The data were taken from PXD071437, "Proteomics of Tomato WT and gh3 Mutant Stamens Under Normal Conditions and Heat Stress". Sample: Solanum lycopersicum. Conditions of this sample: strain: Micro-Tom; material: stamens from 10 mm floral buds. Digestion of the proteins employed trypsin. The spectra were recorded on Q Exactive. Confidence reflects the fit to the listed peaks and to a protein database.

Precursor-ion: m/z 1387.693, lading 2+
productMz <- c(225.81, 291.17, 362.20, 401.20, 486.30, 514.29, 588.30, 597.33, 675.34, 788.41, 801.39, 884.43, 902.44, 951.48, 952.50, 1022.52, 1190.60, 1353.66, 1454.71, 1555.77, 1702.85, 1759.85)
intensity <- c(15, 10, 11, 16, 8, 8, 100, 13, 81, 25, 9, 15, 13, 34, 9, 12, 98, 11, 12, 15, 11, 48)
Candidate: LATDITADTLGFTTYPAAYLSPEASGK
Est. probability: 99%
Formula: C125H192N28O43
Theoretical neutral mass: 2773.3698 Da
Share of listed intensity explained: 94%
Bonds covered: 17 of 26
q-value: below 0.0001
Source protein: GDSL esterase/lipase APG (A0A3Q7FVV5)
Location: 82-108
Annotation: 291.17 = y3; 362.20 = y4; 401.20 = b4; 514.29 = b5; 588.30 = y6; 597.33 = b6-H2O; 675.34 = y7; 788.41 = y8; 801.39 = b8; 884.43 = b9-H2O; 902.44 = b9; 951.48 = y9; 1022.52 = y10; 1190.60 = y12; 1353.66 = y13; 1454.71 = y14; 1555.77 = y15; 1702.85 = y16; 1759.85 = y17